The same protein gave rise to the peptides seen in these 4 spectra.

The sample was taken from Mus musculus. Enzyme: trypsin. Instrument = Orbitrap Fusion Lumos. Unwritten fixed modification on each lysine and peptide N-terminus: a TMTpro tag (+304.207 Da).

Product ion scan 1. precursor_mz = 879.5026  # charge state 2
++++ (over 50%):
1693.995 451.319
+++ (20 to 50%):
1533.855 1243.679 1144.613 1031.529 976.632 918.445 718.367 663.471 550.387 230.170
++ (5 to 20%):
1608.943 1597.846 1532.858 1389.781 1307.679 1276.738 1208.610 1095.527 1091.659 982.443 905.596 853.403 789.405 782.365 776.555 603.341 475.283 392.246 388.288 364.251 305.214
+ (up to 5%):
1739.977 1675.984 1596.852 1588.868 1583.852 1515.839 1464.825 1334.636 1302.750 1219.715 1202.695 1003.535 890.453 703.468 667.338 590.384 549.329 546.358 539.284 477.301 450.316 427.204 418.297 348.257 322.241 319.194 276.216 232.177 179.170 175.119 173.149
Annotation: y1 at 451.32, y2 at 550.39, y3 at 663.47, y4 at 776.56, y5 at 905.60, y6 at 976.63, y7 at 1091.66, y8 at 1219.72, b1 at 392.25, b2 at 539.28, b3 at 667.34, b4 at 782.37, b5 at 853.40, b6 at 982.44, b7 at 1095.53, b8 at 1208.61, b9 at 1307.68, y8-17 at 1202.70, y9-64 at 1302.75, b2-64 at 475.28, b3-64 at 603.34, b4-64 at 718.37, b5-64 at 789.41, b6-64 at 918.45, b7-64 at 1031.53, b8-64 at 1144.61, b9-64 at 1243.68, a1 at 364.25, whole tag at 305.21
Interpretation: SM(+15.99)QDAELLVK, 99%

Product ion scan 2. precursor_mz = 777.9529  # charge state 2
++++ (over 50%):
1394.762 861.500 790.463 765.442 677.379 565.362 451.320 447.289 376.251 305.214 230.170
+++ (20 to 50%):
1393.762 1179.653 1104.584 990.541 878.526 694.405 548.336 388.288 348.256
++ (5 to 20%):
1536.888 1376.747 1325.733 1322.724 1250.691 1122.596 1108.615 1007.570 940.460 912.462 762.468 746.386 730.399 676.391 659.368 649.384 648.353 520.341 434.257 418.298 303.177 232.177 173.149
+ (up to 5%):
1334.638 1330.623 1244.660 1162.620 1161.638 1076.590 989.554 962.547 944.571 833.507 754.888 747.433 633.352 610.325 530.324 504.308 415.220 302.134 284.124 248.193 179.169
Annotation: y1 at 451.32, y2 at 565.36, y3 at 694.41, y4 at 765.44, y5 at 878.53, y6 at 1007.57, y7 at 1108.62, y8 at 1179.65, b1 at 376.25, b2 at 447.29, b3 at 548.34, b4 at 677.38, b5 at 790.46, b6 at 861.50, b7 at 990.54, b8 at 1104.58, y3-18 at 676.39, y4-18 at 747.43, y6-18 at 989.55, y8-18 at 1161.64, y8-17 at 1162.62, b3-18 at 530.32, b4-18 at 659.37, a1 at 348.26, a3 at 520.34, a4 at 649.38, a5 at 762.47, a6 at 833.51, a7 at 962.55, a8 at 1076.59, internal-ATE-18 at 284.12, internal-ATE at 302.13, internal-ATEL at 415.22, whole tag at 305.21
Interpretation: AATELAENK, 99%

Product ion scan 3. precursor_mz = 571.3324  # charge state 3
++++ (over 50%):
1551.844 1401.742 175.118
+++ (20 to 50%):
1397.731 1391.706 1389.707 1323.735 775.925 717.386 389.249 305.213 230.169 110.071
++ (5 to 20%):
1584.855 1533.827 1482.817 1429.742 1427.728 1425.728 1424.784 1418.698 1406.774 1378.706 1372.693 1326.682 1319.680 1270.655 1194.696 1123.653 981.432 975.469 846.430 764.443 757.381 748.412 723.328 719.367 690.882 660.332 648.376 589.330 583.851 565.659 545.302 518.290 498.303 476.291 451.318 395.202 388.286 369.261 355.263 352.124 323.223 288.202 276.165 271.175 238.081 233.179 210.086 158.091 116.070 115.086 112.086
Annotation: y1 at 175.12, y2 at 288.20, y3 at 389.25, y4 at 518.29, y5 at 589.33, y6 at 717.39, y7 at 846.43, y8 at 975.47, b1^2 at 369.26, b3^2 at 498.30, b4 at 1123.65, b5 at 1194.70, b6 at 1323.74, b7 at 1424.78, y1-17 at 158.09, y2-17 at 271.18, b7-18 at 1406.77, p-17^3 at 565.66, R-17 immonium at 112.09, whole tag at 305.21
Interpretation: KEEQAETLR, 99%

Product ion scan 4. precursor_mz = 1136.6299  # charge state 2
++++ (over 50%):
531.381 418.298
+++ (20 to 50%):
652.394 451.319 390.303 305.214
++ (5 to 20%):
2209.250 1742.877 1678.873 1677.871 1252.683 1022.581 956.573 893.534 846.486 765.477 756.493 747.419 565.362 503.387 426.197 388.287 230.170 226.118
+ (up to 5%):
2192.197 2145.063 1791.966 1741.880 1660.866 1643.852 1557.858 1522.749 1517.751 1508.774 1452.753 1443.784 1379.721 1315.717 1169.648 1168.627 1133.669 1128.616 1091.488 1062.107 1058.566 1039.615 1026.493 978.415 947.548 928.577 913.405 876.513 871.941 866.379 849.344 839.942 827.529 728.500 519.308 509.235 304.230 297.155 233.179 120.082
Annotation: y1 at 451.32, y2 at 565.36, y3 at 652.39, y4 at 765.48, y5 at 893.53, y6 at 1022.58, y7 at 1169.65, y12 at 1741.88, b1 at 418.30, b2 at 531.38, b4 at 756.49, b5 at 827.53, b6 at 956.57, b9 at 1379.72, y5-17 at 876.51, y8-64 at 1252.68, y12-64 at 1677.87, b7-64 at 1039.62, b9-64 at 1315.72, b10-64 at 1443.78, a1 at 390.30, a2 at 503.39, a4 at 728.50, a6 at 928.58, internal-PQ at 226.12, internal-PQA at 297.16, internal-PQAE at 426.20, F immonium at 120.08, whole tag at 305.21
Interpretation: LLPQAEM(+15.99)FEQLSNK, 99%

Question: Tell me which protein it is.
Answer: Microtubule-actin cross-linking factor 1, isoforms 1/2/3/4 (Macf1, Q9QXZ0).